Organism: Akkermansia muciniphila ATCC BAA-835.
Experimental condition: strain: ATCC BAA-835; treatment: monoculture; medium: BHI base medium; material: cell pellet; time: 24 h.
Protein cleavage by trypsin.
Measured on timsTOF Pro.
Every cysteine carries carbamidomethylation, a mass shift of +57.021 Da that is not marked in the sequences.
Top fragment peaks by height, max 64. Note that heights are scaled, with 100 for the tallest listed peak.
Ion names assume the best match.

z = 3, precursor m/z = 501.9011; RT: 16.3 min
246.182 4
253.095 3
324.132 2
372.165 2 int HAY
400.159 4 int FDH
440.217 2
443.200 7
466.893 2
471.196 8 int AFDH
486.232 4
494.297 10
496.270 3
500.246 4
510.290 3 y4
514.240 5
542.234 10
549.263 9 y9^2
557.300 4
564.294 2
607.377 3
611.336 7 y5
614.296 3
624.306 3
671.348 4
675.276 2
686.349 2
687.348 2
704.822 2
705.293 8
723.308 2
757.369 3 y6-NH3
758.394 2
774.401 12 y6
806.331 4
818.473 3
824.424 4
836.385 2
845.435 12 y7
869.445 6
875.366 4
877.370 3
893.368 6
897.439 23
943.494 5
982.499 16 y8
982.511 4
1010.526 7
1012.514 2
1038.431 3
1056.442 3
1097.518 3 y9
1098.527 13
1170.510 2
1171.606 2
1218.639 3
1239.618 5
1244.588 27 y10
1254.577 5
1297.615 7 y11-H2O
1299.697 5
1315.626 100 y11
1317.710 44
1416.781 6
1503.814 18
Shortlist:
- GMAFDHAYTSYLK, probability 99%
Modifications: none | Molecular formula: C69H98N16O20S | Calculated monoisotopic mass: 1502.6864 Da | Precursor mass error: -3.3 ppm | Bond coverage: 8 of 12 | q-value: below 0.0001 | Taxon: Akkermansia muciniphila | Neutral mass: 1502.681 Da | Order not fixed by the main ion series: G1-M2, S10-K13